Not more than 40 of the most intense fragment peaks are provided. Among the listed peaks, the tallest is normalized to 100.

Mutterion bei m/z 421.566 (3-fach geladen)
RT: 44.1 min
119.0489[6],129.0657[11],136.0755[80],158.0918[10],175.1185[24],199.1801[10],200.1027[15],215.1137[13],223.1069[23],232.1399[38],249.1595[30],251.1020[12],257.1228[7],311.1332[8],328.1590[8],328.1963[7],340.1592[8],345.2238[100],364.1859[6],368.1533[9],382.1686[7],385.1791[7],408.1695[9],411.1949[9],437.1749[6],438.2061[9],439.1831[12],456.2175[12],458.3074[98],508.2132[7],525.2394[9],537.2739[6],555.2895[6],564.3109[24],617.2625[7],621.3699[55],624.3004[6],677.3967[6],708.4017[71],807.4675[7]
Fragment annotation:
- y3, 345.2238
- y4, 458.3074
- imm(Y), 136.0755
- y6, 708.4017
- y5, 621.3699
- y2, 232.1399
- y1, 175.1185
- int SY-CO, 223.1069
- int GAA, 200.1027
- y2-NH3, 215.1137
- b6, 456.2175
- int SY, 251.1020
- b2, 129.0657
- y1-NH3, 158.0918
- b6-H2O, 438.2061
- b5-NH3, 368.1533
- int QGAA, 328.1590
- b3, 257.1228
- b5, 385.1791
- y3-NH3, 328.1963
- y7, 807.4675
- int SYL, 364.1859
- b7, 555.2895
- b7-H2O, 537.2739
First choice: AGQGAAVSYLLGR
Confidence: high
PTMs: none | Molecular formula: C55H91N17O17 | Calculated monoisotopic mass: 1261.6779 Da | Source protein: G patch domain and ankyrin repeat-containing protein 1 (GPANK1, O95872) | Residues: 153-165 | Organism: Homo sapiens | Neutral mass: 1261.676 Da | Stretches of unproven order: A1-G2, G4-A5

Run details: Origin (species): Homo sapiens. Enzymatic digestion was performed using trypsin. The method of fragmentation was HCD.